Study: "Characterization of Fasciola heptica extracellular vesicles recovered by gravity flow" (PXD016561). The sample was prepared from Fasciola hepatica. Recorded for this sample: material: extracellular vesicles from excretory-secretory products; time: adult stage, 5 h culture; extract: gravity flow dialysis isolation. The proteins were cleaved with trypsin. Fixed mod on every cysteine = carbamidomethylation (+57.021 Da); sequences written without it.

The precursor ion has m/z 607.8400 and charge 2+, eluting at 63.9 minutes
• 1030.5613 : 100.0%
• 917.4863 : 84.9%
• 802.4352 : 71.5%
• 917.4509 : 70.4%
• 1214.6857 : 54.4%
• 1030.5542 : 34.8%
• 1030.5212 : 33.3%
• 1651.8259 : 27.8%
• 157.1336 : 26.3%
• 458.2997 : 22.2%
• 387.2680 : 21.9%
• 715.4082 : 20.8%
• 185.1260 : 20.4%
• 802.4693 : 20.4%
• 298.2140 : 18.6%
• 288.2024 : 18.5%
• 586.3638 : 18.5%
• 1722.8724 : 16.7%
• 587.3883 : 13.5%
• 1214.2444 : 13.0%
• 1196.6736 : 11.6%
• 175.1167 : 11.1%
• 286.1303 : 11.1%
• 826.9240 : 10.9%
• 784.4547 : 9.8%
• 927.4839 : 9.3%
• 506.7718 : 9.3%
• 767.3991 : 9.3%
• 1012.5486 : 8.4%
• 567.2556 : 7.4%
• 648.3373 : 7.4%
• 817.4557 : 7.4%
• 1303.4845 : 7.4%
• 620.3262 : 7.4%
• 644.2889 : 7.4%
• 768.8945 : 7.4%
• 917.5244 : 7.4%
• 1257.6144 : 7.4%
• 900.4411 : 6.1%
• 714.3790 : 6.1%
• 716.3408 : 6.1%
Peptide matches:
1. AILDSEQAVIR	firm, 99%
Mods: none; Chemical formula: C52H91N15O18; Monoisotopic mass: 1213.6667 Da; Bond coverage: 9 of 10; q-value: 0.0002; Protein match: Uncharacterized protein (D915_004712, A0A4E0S1H3); Position in protein: 131-141; Species: Fasciola hepatica; Residues the ladder does not order: A1-I2
Ion assignments: y1 +R at 175.1167; y2 +I at 288.2024; y3 +V at 387.2680; y4 +A at 458.2997; y5 +Q at 586.3638; y6 +E at 715.4082; y7 +S at 802.4352; y8 +D at 917.4863; y9 +L at 1030.5542; b2 +AI at 185.1260; b3 +L at 298.2140; b9 at 927.4839; y8-17 at 900.4411; y9-18 at 1012.5486; y9-18^2 at 506.7718; a2 at 157.1336